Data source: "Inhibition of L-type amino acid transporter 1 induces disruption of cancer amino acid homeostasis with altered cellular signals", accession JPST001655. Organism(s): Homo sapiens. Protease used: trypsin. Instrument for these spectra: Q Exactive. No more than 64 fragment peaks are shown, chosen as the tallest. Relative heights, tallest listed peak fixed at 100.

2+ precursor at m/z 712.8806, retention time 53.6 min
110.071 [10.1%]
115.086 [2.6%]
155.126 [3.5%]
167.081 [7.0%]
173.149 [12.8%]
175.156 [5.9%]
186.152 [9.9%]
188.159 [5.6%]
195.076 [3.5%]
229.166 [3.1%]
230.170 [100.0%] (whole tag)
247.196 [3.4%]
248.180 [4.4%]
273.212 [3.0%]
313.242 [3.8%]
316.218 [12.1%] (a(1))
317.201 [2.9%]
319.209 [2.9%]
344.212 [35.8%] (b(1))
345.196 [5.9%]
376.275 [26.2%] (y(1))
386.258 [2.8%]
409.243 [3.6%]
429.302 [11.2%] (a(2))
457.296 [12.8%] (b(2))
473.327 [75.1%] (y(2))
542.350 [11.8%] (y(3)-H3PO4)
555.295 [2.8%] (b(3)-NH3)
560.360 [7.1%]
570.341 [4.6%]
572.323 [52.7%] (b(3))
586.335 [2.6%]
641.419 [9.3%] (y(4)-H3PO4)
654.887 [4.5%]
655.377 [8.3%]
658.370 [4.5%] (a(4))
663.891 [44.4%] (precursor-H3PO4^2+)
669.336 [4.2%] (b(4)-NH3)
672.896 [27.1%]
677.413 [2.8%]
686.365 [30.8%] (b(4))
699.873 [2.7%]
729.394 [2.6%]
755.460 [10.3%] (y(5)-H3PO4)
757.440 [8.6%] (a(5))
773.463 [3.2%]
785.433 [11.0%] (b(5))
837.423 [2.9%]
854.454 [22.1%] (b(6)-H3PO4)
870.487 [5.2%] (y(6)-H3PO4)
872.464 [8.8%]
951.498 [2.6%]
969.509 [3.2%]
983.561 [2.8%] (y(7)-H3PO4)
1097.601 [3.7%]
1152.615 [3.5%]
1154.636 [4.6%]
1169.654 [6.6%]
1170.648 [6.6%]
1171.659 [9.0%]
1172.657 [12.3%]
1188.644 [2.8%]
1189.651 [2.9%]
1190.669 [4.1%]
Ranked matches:
#1 [+229.1629]-NLDNVS[+79.9663]PK[+229.1629] | near certain
PTMs: a TMT 6/10/11-plex tag on the N-terminus, phosphorylation on S6 and a TMT 6/10/11-plex tag on K8
Calculated mass: 1423.7478 Da
Intensity explained: 68%
Source protein: Double-stranded RNA-specific editase 1 (ADARB1, P78563)
Position in protein: 21-28
Organism: Homo sapiens
Residues whose order the peaks leave open: none